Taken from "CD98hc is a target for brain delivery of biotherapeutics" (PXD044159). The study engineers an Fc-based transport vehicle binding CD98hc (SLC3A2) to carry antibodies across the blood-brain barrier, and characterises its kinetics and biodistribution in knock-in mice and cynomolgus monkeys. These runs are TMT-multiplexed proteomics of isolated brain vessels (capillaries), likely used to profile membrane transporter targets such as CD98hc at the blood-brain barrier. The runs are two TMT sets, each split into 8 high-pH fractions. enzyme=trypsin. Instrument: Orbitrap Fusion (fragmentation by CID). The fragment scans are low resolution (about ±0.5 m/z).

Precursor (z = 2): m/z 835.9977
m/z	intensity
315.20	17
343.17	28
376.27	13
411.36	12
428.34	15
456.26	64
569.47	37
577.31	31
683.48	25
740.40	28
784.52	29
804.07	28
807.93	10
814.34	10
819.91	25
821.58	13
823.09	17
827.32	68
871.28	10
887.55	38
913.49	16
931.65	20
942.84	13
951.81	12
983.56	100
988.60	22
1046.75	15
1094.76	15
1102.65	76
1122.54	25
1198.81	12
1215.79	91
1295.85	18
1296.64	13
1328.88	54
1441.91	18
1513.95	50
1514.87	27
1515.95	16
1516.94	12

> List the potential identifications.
{"[+229.1629]-LIINTFYSNK[+229.1629]": "99%"}

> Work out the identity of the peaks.
a1 (315.20) | b1 (343.17) | y1 (376.27) | a2 (428.34) | b2 (456.26) | b3 (569.47) | y3 (577.31) | b4 (683.48) | y4 (740.40) | b5 (784.52) | parent-18(2+) (827.32) | y5 (887.55) | b6-18 (913.49) | b6 (931.65) | y6 (988.60) | b7 (1094.76) | y7 (1102.65) | y8-17 (1198.81) | y8 (1215.79) | b9 (1295.85) | y9 (1328.88)

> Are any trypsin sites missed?
Missed sites: 0.

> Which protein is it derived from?
Heat shock protein HSP 90-alpha A2 (HSP90AA2P, Q14568), residues 32 to 41 (not unique: other genes encoding it, 4).

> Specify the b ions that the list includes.
b1, b2, b3, b4, b5, b6, b7 and b9.